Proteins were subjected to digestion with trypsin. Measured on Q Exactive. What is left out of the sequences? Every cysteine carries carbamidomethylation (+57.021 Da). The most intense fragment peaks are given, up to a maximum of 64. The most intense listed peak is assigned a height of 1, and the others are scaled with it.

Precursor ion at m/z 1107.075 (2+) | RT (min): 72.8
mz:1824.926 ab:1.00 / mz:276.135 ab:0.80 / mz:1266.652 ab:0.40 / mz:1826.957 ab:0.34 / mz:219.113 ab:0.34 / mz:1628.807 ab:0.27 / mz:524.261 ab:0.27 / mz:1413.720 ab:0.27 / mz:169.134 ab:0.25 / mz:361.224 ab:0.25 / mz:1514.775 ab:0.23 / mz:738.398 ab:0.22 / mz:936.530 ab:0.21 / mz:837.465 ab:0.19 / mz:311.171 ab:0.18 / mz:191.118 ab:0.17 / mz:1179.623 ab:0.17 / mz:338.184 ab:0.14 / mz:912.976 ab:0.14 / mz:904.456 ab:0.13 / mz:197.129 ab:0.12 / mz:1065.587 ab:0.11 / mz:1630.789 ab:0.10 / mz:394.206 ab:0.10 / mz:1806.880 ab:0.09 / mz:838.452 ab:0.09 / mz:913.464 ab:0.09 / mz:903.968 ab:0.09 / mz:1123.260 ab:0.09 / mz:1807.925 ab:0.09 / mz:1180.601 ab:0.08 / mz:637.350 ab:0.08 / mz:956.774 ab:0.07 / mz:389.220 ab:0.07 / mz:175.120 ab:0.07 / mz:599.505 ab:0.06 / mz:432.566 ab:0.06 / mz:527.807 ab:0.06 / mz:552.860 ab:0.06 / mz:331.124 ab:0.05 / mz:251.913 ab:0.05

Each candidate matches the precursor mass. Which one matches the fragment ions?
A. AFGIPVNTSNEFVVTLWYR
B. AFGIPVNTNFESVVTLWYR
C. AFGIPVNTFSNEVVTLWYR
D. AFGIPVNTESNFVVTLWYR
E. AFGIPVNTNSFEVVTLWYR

Candidate C. Match counts for b and y ions: 15 for A, 15 for B, 18 for C, 15 for D and 16 for E.

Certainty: high, 99%
Assignments: [(175.120, "y1+"), (338.184, "y2+"), (524.261, "y3+"), (637.350, "y4+"), (738.398, "y5+"), (837.465, "y6+"), (936.530, "y7+"), (1065.587, "y8+"), (1179.623, "y9+"), (1266.652, "y10+"), (1413.720, "y11+"), (1514.775, "y12+"), (1628.807, "y13+"), (1824.926, "y15+"), (912.976, "y15++"), (219.113, "b2+"), (276.135, "b3+"), (389.220, "b4+"), (1807.925, "y15-NH3+"), (903.968, "y15-H2O++"), (904.456, "y15-NH3++"), (191.118, "a2+"), (361.224, "a4+"), (169.134, "internal-PV-CO"), (197.129, "internal-PV"), (311.171, "internal-PVN"), (331.124, "internal-SNE")]